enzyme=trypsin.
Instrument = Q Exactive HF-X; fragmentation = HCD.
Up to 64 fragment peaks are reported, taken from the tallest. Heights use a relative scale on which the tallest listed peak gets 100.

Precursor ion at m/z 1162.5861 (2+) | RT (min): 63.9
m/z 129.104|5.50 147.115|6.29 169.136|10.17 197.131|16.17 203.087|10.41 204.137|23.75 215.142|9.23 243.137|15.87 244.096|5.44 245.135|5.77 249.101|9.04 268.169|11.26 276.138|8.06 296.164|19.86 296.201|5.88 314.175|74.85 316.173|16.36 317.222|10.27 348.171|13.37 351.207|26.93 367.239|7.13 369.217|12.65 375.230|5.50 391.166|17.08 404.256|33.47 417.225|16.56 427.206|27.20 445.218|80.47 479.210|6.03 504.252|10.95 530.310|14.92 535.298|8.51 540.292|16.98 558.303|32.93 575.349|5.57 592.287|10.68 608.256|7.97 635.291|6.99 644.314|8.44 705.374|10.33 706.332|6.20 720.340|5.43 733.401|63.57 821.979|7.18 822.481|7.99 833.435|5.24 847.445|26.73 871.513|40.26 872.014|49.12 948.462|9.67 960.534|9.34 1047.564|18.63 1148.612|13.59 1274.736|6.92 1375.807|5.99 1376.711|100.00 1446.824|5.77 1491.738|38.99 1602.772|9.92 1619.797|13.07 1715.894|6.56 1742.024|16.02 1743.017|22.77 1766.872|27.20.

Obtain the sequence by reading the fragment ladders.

The precursor appears at m/z 1162.5861 with charge 2+; its neutral mass is 2323.158 Da.

The y series is read from the C-terminus and starts from water plus a proton (19.018):
y1 147.115: +128.097 = K
y2 204.137: +57.022 = G
y3 317.222: +113.085 = L/I
y4 404.256: +87.034 = S
y5 535.298: +131.042 = M
y7 733.401: +198.103 = perhaps P + T (order unknown)
y8 847.445: +114.044 = N
y9 960.534: +113.089 = L/I
y10 1047.564: +87.030 = S
y11 1148.612: +101.048 = T
y13 1376.711: +228.099 = perhaps D + L/I, or E + V, or M + P, or N + N (order unknown)
y14 1491.738: +115.027 = D
y15 1619.797: +128.059 = Q
y16 1766.872: +147.075 = F
Delta (MH+ - last y): 557.29 = a gap (residues unknown)

b ions in order from the N-terminus, measured from a proton (1.007):
b2 243.137: +242.130 = perhaps E + L/I, or K + N (order unknown)
b3 314.175: +71.038 = A
b4 445.218: +131.043 = M
b5 558.303: +113.085 = L/I
b6 705.374: +147.071 = F
b7 833.435: +128.061 = Q
b8 948.462: +115.027 = D

So far the sequence reads [242.130]AMLFQD[228.099]TSLN[198.103]MSLGK, with masses in place of the unread parts. Read L as L or I.

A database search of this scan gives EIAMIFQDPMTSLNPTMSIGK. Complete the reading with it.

242.130: EI, 242.127 by calculation
228.099: PM, 228.093 by calculation
198.103: PT, 198.100 by calculation
Total: 2323.126 Da calculated, 2323.158 Da from the precursor.

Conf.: very strong
Labelled peaks: 129.104: y1-H2O; 147.115: y1; 203.087: int. AM; 204.137: y2; 215.142: a2; 243.137: b2; 244.096: int. QD; 245.135: int. MI; 276.138: int. FQ; 296.164: b3-H2O; 314.175: b3; 316.173: int. IAM; 317.222: y3; 391.166: int. FQD; 404.256: y4; 417.225: a4; 427.206: b4-H2O; 445.218: b4; 504.252: int. IFQD; 530.310: a5; 535.298: y5; 540.292: b5-H2O; 558.303: b5; 644.314: int. PMTSLN; 705.374: b6; 733.401: y7; 833.435: b7; 847.445: y8; 948.462: b8; 960.534: y9; 1047.564: y10; 1148.612: y11; 1376.711: y13; 1491.738: y14; 1602.772: y15-NH3; 1619.797: y15; 1766.872: y16